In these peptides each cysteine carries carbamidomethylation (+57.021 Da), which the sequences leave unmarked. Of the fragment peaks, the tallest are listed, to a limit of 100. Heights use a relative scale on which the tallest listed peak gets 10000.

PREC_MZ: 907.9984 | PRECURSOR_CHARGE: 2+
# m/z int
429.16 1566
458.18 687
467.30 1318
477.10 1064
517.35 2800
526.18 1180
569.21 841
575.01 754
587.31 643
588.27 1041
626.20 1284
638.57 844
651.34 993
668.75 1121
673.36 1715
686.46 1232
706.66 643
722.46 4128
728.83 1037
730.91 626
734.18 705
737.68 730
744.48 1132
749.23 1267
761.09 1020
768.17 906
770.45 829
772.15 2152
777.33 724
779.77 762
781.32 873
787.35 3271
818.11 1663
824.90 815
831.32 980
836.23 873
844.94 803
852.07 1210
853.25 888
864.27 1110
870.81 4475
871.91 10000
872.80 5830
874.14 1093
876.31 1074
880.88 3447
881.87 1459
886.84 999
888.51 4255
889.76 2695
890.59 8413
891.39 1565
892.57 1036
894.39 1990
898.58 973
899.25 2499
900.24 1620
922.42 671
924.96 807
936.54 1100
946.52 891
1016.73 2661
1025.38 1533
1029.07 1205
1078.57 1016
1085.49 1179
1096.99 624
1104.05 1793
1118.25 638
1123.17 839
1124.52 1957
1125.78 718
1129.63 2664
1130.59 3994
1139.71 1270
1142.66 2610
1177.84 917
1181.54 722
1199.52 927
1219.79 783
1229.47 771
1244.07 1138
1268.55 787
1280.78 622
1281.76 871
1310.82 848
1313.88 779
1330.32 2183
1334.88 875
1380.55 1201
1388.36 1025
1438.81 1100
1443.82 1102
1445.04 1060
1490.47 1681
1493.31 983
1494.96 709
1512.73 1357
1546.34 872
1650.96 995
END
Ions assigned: 517.35 -> y5, 673.36 -> y7, 888.51 -> y9, 1129.63 -> y11, 1443.82 -> y15, 722.46 -> y15^2+, 787.35 -> y16^2+, 429.16 -> b4, 587.31 -> b6, 686.46 -> b7, 1142.66 -> b11, 1199.52 -> b12, 569.21 -> b6-H2O, 781.32 -> b8-H2O, 1124.52 -> b11-H2O, 1181.54 -> b12-H2O, 1280.78 -> b13-H2O, 1650.96 -> b17-H2O, 458.18 -> a5, 899.25 -> precursor-H2O^2+
Best match: EIEGGTVLQSQGVLVASK
Conf.: almost certain
Modified residues: none
Precursor error: +2.0 ppm
Intensity explained: 23%
Cleavages seen: 9 of 17
Protein match: ATP phosphoribosyltransferase (KP509_17G029300, A0A8T2STS9)
Protein's organism: Ceratopteris richardii
Measured neutral mass: 1813.982 Da

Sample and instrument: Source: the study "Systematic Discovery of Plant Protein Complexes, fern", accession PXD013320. The biological source of the sample is Ceratopteris richardii. Frozen fronds powdered, extracted in Tris/NaCl/NP40 buffer, fractionated by SEC (BioSep SEC-s4000), SP3 bead digestion with trypsin, C18 desalting, Orbitrap Fusion data-dependent CID, 75 min gradient. Conditions of this sample: run type: fraction series; material: frond extract; extract: native extract, size exclusion chromatography. Digested with trypsin. Which instrument? Orbitrap Fusion. Fragments were measured at unit resolution, so match them within 0.5 m/z.